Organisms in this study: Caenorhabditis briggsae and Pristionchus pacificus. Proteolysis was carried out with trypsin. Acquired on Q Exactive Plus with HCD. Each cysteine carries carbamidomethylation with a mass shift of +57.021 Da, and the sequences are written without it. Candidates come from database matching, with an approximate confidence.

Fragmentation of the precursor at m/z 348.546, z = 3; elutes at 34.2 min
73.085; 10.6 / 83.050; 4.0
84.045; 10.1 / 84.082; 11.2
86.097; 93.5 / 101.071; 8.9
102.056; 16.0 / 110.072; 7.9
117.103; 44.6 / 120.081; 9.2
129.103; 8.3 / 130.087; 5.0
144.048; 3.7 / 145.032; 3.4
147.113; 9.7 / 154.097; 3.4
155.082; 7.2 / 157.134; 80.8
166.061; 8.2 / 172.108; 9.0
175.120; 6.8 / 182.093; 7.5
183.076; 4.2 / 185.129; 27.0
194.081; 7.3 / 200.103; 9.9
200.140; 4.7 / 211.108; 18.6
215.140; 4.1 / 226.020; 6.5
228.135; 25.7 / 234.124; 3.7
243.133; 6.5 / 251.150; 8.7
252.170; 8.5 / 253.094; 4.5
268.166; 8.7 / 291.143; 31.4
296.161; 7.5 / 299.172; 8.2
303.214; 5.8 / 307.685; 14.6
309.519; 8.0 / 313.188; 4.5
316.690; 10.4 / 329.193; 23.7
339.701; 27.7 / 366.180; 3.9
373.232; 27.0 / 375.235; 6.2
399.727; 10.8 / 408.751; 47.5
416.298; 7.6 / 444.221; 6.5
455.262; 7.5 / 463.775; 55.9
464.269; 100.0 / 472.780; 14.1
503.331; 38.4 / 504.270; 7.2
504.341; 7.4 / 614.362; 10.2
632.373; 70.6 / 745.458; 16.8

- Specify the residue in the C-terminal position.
  Residue: lysine (K).

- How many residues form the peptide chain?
  It has 9 residues.

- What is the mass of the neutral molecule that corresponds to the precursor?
  1042.616 Da = 3 × (m/z − 1.00728).

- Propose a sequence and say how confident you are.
  VQAIESLRK, probability 0.99

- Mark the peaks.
  147.113 -> y1, 303.214 -> y2, 416.298 -> y3, 503.331 -> y4, 252.170 -> y4++, 632.373 -> y5, 316.690 -> y5++, 745.458 -> y6, 373.232 -> y6++, 408.751 -> y7++, 472.780 -> y8++, 228.135 -> b2, 299.172 -> b3, 129.103 -> y1-H2O, 130.087 -> y1-NH3, 614.362 -> y5-H2O, 307.685 -> y5-H2O++, 463.775 -> y8-H2O++, 464.269 -> y8-NH3++, 211.108 -> b2-NH3, 200.140 -> a2, 157.134 -> int(AI-CO), 172.108 -> int(QA-CO), 185.129 -> int(AI), 200.103 -> int(QA), 215.140 -> int(IE-CO), 243.133 -> int(IE), 313.188 -> int(QAI), 84.045 -> E-H2O immonium, 84.082 -> K-NH3 immonium, 86.097 -> L/I immonium, 101.071 -> Q immonium, 102.056 -> E immonium

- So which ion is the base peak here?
  The peak at m/z 464.269 belongs to y8-NH3++, i.e. the last 8 residues (QAIESLRK), charge 2+ after loss of ammonia.

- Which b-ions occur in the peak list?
  b2 and b3.